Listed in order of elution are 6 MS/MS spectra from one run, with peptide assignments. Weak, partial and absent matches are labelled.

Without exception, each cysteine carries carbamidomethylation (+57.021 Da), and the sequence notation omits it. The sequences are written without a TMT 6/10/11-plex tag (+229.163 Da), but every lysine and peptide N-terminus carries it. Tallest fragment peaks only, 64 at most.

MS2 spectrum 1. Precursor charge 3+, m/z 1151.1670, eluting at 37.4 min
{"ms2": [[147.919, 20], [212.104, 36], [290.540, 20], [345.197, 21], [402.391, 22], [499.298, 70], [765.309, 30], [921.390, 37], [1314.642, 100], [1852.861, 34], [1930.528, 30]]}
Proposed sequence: DGPMCMHDNQGGAPNYYPNSFSAPDVQPR - toss-up, 60%
Marked peaks: {"1314.642": "y12", "499.298": "y4", "921.390": "b6", "212.104": "int. PN", "765.309": "b12^2", "345.197": "b1"}

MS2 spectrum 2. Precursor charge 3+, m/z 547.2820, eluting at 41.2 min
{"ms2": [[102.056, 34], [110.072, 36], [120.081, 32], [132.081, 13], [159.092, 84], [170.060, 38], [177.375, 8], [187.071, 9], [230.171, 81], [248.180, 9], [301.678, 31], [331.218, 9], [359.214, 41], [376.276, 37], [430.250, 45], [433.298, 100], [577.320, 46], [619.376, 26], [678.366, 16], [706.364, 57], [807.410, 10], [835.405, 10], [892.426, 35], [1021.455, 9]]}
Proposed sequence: EAFEEGEWGK - near certain, 99%
Modifications: only the fixed ones; Share of listed intensity explained: 86%; Residues the ladder does not order: none
Marked peaks: {"433.298": "y2", "159.092": "imm. W", "230.171": "intact tag", "706.364": "b4", "577.320": "b3", "430.250": "b2", "359.214": "b1", "376.276": "y1", "892.426": "b6", "102.056": "imm. E", "120.081": "imm. F", "301.678": "y3-NH3^2", "619.376": "y3", "678.366": "a4", "807.410": "a5", "835.405": "b5", "331.218": "a1", "187.071": "int. EG"}

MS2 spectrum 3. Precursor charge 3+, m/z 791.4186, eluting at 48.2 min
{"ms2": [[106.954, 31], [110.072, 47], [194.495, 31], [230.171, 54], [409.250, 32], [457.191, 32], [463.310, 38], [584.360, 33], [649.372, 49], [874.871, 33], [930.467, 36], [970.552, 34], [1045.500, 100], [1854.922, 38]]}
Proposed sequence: ISNQEEDPFIAIHADSK - very likely, 90%
Modifications: only the fixed ones; Share of listed intensity explained: 61%; Residues the ladder does not order: I1-E6, P8-I10, A11-H13, A14-D15, S16-K17
Marked peaks: {"1045.500": "b7", "230.171": "intact tag", "649.372": "y4", "110.072": "imm. H", "463.310": "y2", "930.467": "b6", "970.552": "y7"}

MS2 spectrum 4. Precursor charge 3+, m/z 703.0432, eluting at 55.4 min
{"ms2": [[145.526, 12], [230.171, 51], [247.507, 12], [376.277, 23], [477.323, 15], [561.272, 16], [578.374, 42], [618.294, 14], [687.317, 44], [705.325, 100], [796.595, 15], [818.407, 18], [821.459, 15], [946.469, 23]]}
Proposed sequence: SDEGSLQQVINETTK - near certain, 99%
Modifications: only the fixed ones; Share of listed intensity explained: 90%; Residues the ladder does not order: S1-E3, Q8-I10, N11-E12
Marked peaks: {"705.325": "b5", "230.171": "intact tag", "687.317": "b5-H2O", "578.374": "y3", "376.277": "y1", "946.469": "b7", "818.407": "b6", "561.272": "b3", "821.459": "y5", "477.323": "y2", "618.294": "b4"}

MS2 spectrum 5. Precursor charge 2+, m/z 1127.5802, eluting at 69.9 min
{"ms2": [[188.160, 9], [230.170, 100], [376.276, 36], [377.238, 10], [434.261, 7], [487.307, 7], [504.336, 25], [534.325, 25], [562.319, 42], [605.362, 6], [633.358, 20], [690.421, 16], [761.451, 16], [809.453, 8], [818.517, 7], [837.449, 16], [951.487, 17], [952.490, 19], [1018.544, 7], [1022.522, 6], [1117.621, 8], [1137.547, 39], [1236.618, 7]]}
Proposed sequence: FGQAGFNADVQEAWQK - near certain, 99%
Modifications: only the fixed ones; Share of listed intensity explained: 96%; Residues the ladder does not order: G5-F6, Q11-E12
Marked peaks: {"230.170": "intact tag", "562.319": "b3", "1137.547": "b9", "376.276": "y1", "534.325": "a3", "504.336": "y2", "633.358": "b4", "952.490": "b7 M+1", "951.487": "b7", "761.451": "y4", "837.449": "b6", "690.421": "y3", "377.238": "b1", "809.453": "a6", "1117.621": "y7", "434.261": "b2", "487.307": "y2-NH3", "1236.618": "b10", "1018.544": "y6", "1022.522": "b8", "605.362": "a4"}

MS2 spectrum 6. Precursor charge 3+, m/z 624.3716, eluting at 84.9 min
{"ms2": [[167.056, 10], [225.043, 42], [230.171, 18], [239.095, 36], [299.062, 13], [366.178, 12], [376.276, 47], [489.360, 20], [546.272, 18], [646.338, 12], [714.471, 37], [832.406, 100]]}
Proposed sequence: DFPGADIIVPQIK - very likely, 90%
Modifications: only the fixed ones; Share of listed intensity explained: 64%; Residues the ladder does not order: D1-G4, A5-D6, I7-V9, P10-Q11
Marked peaks: {"832.406": "b6", "376.276": "y1", "714.471": "y4", "489.360": "y2", "230.171": "intact tag", "646.338": "b4"}

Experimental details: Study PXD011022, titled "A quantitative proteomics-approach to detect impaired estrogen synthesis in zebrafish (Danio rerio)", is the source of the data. Taxonomy: Danio rerio. Sample conditions: material: liver; time: 21 days exposure. The peptides result from digestion with trypsin. The mass spectrometer was Q Exactive.